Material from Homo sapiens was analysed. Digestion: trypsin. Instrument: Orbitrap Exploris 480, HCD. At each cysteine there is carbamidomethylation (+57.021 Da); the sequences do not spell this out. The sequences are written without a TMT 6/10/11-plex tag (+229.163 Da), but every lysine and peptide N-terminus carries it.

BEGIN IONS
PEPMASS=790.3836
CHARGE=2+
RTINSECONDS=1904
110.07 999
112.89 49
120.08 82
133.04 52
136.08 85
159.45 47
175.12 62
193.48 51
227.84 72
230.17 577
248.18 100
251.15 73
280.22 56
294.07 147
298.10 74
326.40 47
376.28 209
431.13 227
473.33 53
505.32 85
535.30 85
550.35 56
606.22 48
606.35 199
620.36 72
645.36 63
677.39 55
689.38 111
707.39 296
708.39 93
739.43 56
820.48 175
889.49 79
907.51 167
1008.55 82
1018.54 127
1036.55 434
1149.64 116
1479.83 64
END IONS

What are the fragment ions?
{"110.07": "H immonium", "230.17": "intact tag", "1036.55": "b8", "707.39": "b5", "431.13": "y3", "606.35": "b4", "820.48": "b6", "907.51": "b7", "294.07": "y2", "1018.54": "b8-H2O", "1149.64": "b9", "689.38": "b5-H2O", "535.30": "b3", "120.08": "F immonium", "889.49": "b7-H2O", "298.10": "internal HC", "251.15": "internal LH", "133.04": "C(cam) immonium"}

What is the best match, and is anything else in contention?
GTFATLSELHCD - confident

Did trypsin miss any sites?
None present.